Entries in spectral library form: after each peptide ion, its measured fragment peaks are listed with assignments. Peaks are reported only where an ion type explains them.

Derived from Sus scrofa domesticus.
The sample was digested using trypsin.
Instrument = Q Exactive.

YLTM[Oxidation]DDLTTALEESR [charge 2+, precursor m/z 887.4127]
102.05/6 = E immonium
136.08/95 = Y immonium
158.09/4 = y1-NH3
175.12/24 = y1
215.14/8 = LT internal
231.08/7 = TM[Oxidation]-H2O internal
249.09/21 = TM[Oxidation] internal
249.16/73 = a2
262.15/35 = y2
263.07/8 = M[Oxidation]D internal
277.15/33 = b2
360.19/12 = b3-H2O
364.12/15 = TM[Oxidation]D internal
378.10/11 = M[Oxidation]DD internal
378.20/13 = b3
391.19/20 = y3
479.14/26 = TM[Oxidation]DD internal
520.23/23 = y4
633.32/30 = y5
704.36/34 = y6
805.40/65 = y7
906.45/100 = y8
1019.54/49 = y9
1134.56/36 = y10
1249.59/64 = y11
1332.63/23 = y12-CH4SO
1396.62/13 = y12
1433.67/26 = y13-CH4SO
1497.67/13 = y13
Match confidence: secure, 99%

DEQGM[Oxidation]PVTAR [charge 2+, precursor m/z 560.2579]
101.07/33 = Q immonium
102.06/12 = E immonium
158.09/3 = y1-NH3
175.12/24 = y1
217.08/33 = a2
245.08/17 = b2
246.16/7 = y2
272.17/8 = y5++
330.18/6 = y3-NH3
347.20/19 = y3
413.12/3 = b4-NH3
429.22/10 = y8-H2O++
430.15/12 = b4
446.27/3 = y4
526.30/3 = y5-NH3
528.26/7 = p-CH4SO++
543.33/100 = y5
683.38/47 = y7-CH4SO
690.35/3 = y6
747.38/17 = y7
811.44/15 = y8-CH4SO
875.43/3 = y8
Match confidence: secure, 99%

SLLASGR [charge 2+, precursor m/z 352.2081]
112.09/5 = R-NH3 immonium
141.07/7 = AS-H2O internal
157.13/8 = LA-CO internal
158.09/11 = y1-NH3
159.08/16 = AS internal
173.13/100 = a2
175.12/26 = y1
185.13/6 = LA internal
201.12/26 = b2
215.11/5 = y2-NH3
232.14/3 = y2
302.15/8 = y3-NH3
319.17/13 = y3
372.20/3 = y4-H2O
373.18/4 = y4-NH3
390.21/47 = y4
485.28/2 = y5-H2O
486.27/4 = y5-NH3
503.29/69 = y5
Match confidence: secure, 98%

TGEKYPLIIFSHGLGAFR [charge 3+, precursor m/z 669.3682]
102.06/24 = E immonium
110.07/74 = H immonium
120.08/99 = F immonium
131.08/11 = a2
136.08/45 = Y immonium
158.09/10 = y1-NH3
159.08/34 = b2
175.12/41 = y1
183.15/38 = PL-CO internal
199.18/31 = LI-CO internal
211.14/73 = PL internal
225.10/9 = SH internal
227.18/17 = LI internal
228.13/9 = GLG internal
233.13/9 = YP-CO internal
233.16/13 = IF-CO internal
240.13/38 = EK-H2O internal
258.15/9 = EK internal
261.12/14 = YP internal
261.16/12 = IF internal
288.12/16 = b3
324.23/49 = PLI internal
338.67/8 = b6++
374.21/11 = YPL internal
379.21/34 = y7++
416.21/13 = b4
422.72/16 = y8++
437.31/9 = PLII internal
450.25/24 = y4
496.26/14 = y9++
551.28/11 = a5
552.80/12 = y10++
561.26/20 = b5-H2O
563.33/19 = y5
579.28/44 = b5
609.34/13 = y11++
620.35/98 = y6
714.41/33 = y13++
757.41/52 = y7
789.41/30 = b7
844.44/77 = y8
902.50/40 = b8
991.51/100 = y9
1015.58/11 = b9
1104.59/64 = y10
1217.68/25 = y11
Match confidence: secure, 99%